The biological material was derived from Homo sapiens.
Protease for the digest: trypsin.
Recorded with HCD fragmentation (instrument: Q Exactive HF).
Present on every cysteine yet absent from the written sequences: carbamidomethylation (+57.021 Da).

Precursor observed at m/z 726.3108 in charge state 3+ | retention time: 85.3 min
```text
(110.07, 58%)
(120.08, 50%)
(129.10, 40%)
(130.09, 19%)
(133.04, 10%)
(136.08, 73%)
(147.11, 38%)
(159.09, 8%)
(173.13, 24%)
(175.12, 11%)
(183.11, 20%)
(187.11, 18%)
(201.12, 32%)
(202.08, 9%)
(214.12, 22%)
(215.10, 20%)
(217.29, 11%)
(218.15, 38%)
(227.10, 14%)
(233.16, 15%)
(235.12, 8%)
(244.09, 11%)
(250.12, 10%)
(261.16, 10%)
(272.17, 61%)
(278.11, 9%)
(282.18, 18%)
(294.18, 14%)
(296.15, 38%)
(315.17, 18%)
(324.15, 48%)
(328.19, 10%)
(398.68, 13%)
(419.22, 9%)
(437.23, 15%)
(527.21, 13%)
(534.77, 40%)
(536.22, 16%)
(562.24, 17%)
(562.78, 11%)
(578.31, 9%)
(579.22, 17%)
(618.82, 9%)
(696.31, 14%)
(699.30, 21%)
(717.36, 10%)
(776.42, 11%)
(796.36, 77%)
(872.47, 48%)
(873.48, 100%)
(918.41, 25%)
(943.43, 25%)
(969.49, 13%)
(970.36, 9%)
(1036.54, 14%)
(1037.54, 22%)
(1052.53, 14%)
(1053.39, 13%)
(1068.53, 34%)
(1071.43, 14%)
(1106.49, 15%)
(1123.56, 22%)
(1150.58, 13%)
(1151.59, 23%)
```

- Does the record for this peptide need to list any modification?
  Negative.

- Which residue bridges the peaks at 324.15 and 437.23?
  The gap comes to 113.08. The residue that fits is leucine or isoleucine (L/I), residue mass 113.08.

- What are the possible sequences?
  #1 HWIGSDCNTYFPHNDDAK: 99%

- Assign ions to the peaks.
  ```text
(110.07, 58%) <immonium H>
(120.08, 50%) <immonium F>
(129.10, 40%) <y1-H2O>
(130.09, 19%) <y1-NH3>
(133.04, 10%) <immonium C(cam)>
(136.08, 73%) <immonium Y>
(147.11, 38%) <y1>
(159.09, 8%) <immonium W>
(173.13, 24%) <?>
(175.12, 11%) <?>
(183.11, 20%) <?>
(187.11, 18%) <?>
(201.12, 32%) <y2-NH3>
(202.08, 9%) <?>
(214.12, 22%) <?>
(215.10, 20%) <?>
(217.29, 11%) <?>
(218.15, 38%) <y2>
(227.10, 14%) <?>
(233.16, 15%) <?>
(235.12, 8%) <?>
(244.09, 11%) <?>
(250.12, 10%) <?>
(261.16, 10%) <?>
(272.17, 61%) <?>
(278.11, 9%) <?>
(282.18, 18%) <?>
(294.18, 14%) <?>
(296.15, 38%) <a2>
(315.17, 18%) <y3-H2O>
(324.15, 48%) <b2>
(328.19, 10%) <?>
(398.68, 13%) <y7^2+>
(419.22, 9%) <b3-H2O>
(437.23, 15%) <b3>
(527.21, 13%) <b9-H2O^2+>
(534.77, 40%) <?>
(536.22, 16%) <b9^2+>
(562.24, 17%) <y5>
(562.78, 11%) <?>
(578.31, 9%) <?>
(579.22, 17%) <int PHNDD>
(618.82, 9%) <?>
(696.31, 14%) <b6>
(699.30, 21%) <y6>
(717.36, 10%) <?>
(776.42, 11%) <?>
(796.36, 77%) <y7>
(872.47, 48%) <?>
(873.48, 100%) <?>
(918.41, 25%) <?>
(943.43, 25%) <y8>
(969.49, 13%) <?>
(970.36, 9%) <?>
(1036.54, 14%) <?>
(1037.54, 22%) <?>
(1052.53, 14%) <?>
(1053.39, 13%) <?>
(1068.53, 34%) <?>
(1071.43, 14%) <b9>
(1106.49, 15%) <y9>
(1123.56, 22%) <?>
(1150.58, 13%) <?>
(1151.59, 23%) <?>
```

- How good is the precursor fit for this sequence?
  Calc. m/z 726.3096, error +1.7 ppm.

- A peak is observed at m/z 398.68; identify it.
  m/z 398.68 represents y7^2+, namely the last 7 residues (PHNDDAK), charge 2+.

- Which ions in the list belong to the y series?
  y1, y2, y5, y6, y7, y8 and y9.